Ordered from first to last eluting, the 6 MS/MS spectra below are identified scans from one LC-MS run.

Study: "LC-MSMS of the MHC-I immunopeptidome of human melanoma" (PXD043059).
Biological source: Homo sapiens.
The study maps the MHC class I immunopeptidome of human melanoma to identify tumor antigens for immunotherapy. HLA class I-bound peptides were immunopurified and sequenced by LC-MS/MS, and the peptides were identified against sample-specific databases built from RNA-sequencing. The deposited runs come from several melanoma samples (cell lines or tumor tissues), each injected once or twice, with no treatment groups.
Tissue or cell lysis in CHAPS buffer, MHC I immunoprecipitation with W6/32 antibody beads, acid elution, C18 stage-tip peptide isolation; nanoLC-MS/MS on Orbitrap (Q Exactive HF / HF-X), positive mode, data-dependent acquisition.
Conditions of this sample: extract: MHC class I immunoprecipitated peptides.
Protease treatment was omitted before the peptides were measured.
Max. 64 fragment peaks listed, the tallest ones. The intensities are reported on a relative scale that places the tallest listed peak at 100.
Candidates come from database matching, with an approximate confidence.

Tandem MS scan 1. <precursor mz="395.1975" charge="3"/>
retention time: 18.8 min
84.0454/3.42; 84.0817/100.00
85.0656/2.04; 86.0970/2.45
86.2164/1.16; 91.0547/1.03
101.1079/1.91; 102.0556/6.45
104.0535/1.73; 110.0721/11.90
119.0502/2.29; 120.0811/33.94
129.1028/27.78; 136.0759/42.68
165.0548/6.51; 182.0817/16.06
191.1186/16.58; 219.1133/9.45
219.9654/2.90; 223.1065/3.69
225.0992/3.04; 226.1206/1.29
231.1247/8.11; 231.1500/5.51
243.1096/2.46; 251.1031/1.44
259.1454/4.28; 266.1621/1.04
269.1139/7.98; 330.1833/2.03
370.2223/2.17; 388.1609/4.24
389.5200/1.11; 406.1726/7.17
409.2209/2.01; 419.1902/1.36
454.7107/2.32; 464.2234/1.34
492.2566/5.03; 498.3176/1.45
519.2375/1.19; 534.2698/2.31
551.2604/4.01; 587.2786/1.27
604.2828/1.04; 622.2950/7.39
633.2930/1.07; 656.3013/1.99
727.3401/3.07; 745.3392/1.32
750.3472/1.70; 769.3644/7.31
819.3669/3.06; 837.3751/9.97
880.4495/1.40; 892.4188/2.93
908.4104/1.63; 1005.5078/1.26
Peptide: KFASSEKHSY (confidence 0.99)
Formula: C53H78N14O17
Precursor mass error: +3.1 ppm
Backbone bonds with an ion: 7 of 9
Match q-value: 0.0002
Neutral mass: 1182.571 Da
Order not fixed by the main ion series: K1-F2, S5-E6
Identified fragments: 182.0817 (y1) | 269.1139 (y2) | 406.1726 (y3) | 534.2698 (y4) | 750.3472 (y6) | 837.3751 (y7) | 419.1902 (y7^2) | 908.4104 (y8) | 454.7107 (y8^2) | 251.1031 (y2-H2O) | 388.1609 (y3-H2O) | 819.3669 (y7-H2O) | 519.2375 (y9-H2O^2) | 259.1454 (b2-NH3) | 330.1833 (b3-NH3) | 633.2930 (b6-NH3) | 101.1079 (a1) | 389.5200 (precursor-NH3^3) | 84.0454 (Imm-E-H2O) | 84.0817 (Imm-K-NH3) | 102.0556 (Imm-E) | 110.0721 (Imm-H) | 120.0811 (Imm-F) | 136.0759 (Imm-Y)

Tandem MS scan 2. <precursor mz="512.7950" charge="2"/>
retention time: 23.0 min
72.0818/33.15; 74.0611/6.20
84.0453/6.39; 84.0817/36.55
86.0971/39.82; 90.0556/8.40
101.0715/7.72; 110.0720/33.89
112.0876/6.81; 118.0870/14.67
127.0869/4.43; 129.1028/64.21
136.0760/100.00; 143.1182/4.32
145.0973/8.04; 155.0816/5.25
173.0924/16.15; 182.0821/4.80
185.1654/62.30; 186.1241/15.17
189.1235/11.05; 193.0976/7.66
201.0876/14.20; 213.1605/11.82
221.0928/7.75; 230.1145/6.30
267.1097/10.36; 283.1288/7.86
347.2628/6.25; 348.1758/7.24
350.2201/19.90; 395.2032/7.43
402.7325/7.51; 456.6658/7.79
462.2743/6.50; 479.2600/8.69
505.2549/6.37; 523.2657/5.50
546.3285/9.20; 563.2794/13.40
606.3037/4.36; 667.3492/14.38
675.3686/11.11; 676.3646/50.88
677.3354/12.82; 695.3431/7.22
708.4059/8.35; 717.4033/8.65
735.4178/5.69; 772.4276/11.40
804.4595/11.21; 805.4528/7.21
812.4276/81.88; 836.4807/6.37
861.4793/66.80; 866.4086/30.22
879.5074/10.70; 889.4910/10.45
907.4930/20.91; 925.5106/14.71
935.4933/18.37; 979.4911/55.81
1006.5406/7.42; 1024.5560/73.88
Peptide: VIHEKQTAV (confidence 0.99)
Formula: C45H77N13O14
Precursor mass error: +4.0 ppm
Backbone bonds with an ion: 7 of 8
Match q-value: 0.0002
Neutral mass: 1023.575 Da
Order not fixed by the main ion series: K5-Q6
Identified fragments: 118.0870 (y1) | 189.1235 (y2) | 546.3285 (y5) | 675.3686 (y6) | 812.4276 (y7) | 925.5106 (y8) | 213.1605 (b2) | 350.2201 (b3) | 479.2600 (b4) | 735.4178 (b6) | 907.4930 (b8) | 717.4033 (b6-H2O) | 889.4910 (b8-H2O) | 185.1654 (a2) | 879.5074 (a8) | 395.2032 (int HEK) | 523.2657 (int HEKQ) | 72.0818 (Imm-V) | 74.0611 (Imm-T) | 84.0453 (Imm-E-H2O) | 84.0817 (Imm-K-NH3) | 86.0971 (Imm-L/I) | 101.0715 (Imm-Q) | 110.0720 (Imm-H)

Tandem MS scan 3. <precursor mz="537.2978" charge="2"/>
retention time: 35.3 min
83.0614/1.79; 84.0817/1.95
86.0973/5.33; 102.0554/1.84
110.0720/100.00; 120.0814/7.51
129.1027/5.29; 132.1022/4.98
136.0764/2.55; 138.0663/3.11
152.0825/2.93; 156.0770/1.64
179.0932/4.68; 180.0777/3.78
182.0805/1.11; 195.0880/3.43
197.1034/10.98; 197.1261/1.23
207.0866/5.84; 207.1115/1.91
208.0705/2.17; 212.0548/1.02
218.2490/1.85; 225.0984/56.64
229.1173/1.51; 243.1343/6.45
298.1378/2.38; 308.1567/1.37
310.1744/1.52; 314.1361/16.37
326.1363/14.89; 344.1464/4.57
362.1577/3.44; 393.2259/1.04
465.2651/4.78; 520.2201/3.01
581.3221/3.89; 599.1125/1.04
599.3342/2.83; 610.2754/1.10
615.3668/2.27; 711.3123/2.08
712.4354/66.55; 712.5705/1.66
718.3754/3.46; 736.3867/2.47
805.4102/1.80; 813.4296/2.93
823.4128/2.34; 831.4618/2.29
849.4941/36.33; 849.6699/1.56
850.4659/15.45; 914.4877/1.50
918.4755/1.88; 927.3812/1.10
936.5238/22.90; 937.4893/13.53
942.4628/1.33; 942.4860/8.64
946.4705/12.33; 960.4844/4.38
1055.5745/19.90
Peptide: HSHPRVVEL (confidence 0.99)
Formula: C47H76N16O13
Precursor mass error: +3.0 ppm
Backbone bonds with an ion: 5 of 8
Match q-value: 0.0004
Neutral mass: 1072.581 Da
Order not fixed by the main ion series: P4-R5, V6-E8
Identified fragments: 132.1022 (y1) | 712.4354 (y6) | 849.4941 (y7) | 936.5238 (y8) | 225.0984 (b2) | 362.1577 (b3) | 308.1567 (b5^2) | 942.4860 (b8) | 243.1343 (y2-H2O) | 207.0866 (b2-H2O) | 344.1464 (b3-H2O) | 197.1034 (a2) | 229.1173 (int VE) | 86.0973 (Imm-L/I) | 102.0554 (Imm-E) | 110.0720 (Imm-H)

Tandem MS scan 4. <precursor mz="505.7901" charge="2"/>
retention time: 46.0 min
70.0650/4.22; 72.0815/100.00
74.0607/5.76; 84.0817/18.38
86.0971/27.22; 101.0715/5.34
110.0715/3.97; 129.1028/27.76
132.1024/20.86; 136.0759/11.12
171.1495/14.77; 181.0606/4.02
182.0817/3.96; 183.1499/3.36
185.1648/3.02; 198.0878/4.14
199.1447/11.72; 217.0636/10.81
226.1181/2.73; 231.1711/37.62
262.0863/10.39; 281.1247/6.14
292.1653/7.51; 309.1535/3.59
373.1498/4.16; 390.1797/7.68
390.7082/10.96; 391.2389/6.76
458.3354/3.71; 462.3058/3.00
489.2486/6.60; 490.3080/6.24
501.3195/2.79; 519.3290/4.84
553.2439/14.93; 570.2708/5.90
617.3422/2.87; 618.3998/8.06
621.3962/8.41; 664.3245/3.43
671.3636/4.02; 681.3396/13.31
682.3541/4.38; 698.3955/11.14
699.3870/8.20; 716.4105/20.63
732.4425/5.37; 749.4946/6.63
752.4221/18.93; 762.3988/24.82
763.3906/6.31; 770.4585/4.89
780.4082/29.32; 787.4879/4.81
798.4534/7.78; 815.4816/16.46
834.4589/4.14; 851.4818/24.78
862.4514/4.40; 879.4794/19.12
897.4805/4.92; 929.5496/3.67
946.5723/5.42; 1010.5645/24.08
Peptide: M(ox)NKYKVVL (confidence 0.99)
Formula: C46H79N11O12S
Precursor mass error: +2.6 ppm
Backbone bonds with an ion: 6 of 7
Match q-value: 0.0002
Neutral mass: 1009.566 Da
Order not fixed by the main ion series: M1-N2
Identified fragments: 132.1024 (y1) | 231.1711 (y2) | 458.3354 (y4) | 621.3962 (y5) | 749.4946 (y6) | 262.0863 (b2) | 390.1797 (b3) | 553.2439 (b4) | 681.3396 (b5) | 780.4082 (b6) | 390.7082 (b6^2) | 879.4794 (b7) | 198.0878 (b2-CH4SO) | 489.2486 (b4-CH4SO) | 617.3422 (b5-CH4SO) | 716.4105 (b6-CH4SO) | 762.3988 (b6-H2O) | 815.4816 (b7-CH4SO) | 862.4514 (b7-NH3) | 851.4818 (a7) | 171.1495 (int VV-CO) | 199.1447 (int VV) | 292.1653 (int KY) | 519.3290 (int KYKV) | 72.0815 (Imm-V) | 84.0817 (Imm-K-NH3) | 86.0971 (Imm-L/I) | 136.0759 (Imm-Y)

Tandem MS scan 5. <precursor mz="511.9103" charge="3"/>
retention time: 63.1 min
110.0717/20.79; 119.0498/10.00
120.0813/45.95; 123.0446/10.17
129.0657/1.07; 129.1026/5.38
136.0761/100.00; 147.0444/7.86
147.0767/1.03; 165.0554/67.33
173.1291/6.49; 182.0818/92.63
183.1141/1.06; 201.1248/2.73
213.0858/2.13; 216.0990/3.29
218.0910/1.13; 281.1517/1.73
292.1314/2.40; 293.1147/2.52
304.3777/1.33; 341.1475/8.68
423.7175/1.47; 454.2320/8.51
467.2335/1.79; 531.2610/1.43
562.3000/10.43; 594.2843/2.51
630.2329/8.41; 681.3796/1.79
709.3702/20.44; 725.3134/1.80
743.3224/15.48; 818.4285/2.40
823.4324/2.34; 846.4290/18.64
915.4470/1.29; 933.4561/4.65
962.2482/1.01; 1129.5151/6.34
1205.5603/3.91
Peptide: RYIEFHSQSGFY (confidence 0.99)
Formula: C72H96N18O20
Precursor mass error: +2.8 ppm
Backbone bonds with an ion: 7 of 11
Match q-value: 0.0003
Neutral mass: 1532.709 Da
Order not fixed by the main ion series: R1-E4, S9-G10
Identified fragments: 182.0818 (y1) | 562.3000 (b4) | 709.3702 (b5) | 846.4290 (b6) | 423.7175 (b6^2) | 933.4561 (b7) | 467.2335 (b7^2) | 531.2610 (b8^2) | 1205.5603 (b10) | 915.4470 (b7-H2O) | 594.2843 (b10-H2O^2) | 818.4285 (a6) | 216.0990 (int SQ) | 292.1314 (int SGF) | 110.0717 (Imm-H) | 120.0813 (Imm-F) | 136.0761 (Imm-Y)

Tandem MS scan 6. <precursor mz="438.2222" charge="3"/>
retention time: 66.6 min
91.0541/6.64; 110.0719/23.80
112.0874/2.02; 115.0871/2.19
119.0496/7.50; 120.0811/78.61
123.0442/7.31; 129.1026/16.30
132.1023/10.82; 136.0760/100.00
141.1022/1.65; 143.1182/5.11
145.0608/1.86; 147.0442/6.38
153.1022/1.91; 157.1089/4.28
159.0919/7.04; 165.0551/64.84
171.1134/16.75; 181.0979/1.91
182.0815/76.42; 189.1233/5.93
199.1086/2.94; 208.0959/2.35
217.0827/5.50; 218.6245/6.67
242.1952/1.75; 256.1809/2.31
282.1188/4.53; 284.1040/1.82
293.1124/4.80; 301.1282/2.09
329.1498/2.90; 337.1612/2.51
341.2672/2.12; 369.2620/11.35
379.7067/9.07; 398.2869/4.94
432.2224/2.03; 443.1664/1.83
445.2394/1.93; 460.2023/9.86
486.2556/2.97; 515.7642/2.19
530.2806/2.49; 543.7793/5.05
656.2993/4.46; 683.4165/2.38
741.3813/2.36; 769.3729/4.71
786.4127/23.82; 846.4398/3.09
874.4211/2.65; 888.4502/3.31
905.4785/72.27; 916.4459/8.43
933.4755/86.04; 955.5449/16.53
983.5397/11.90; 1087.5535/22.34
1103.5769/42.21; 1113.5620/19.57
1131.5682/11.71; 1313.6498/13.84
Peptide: RGMDRGLFPTY (confidence 0.99)
Formula: C58H89N17O16S
Precursor mass error: +4.1 ppm
Backbone bonds with an ion: 6 of 10
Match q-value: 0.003
Neutral mass: 1311.645 Da
Order not fixed by the main ion series: R1-D4, R5-G6
Identified fragments: 182.0815 (y1) | 460.2023 (b4) | 337.1612 (b6^2) | 786.4127 (b7) | 933.4755 (b8) | 515.7642 (b9^2) | 1131.5682 (b10) | 443.1664 (b4-NH3) | 656.2993 (b6-NH3) | 769.3729 (b7-NH3) | 916.4459 (b8-NH3) | 1113.5620 (b10-H2O) | 905.4785 (a8) | 1103.5769 (a10) | 432.2224 (precursor-H2O^3) | 143.1182 (int GL-CO) | 171.1134 (int GL) | 181.0979 (int PT-H2O) | 199.1086 (int PT) | 112.0874 (Imm-R-NH3) | 120.0811 (Imm-F) | 136.0760 (Imm-Y)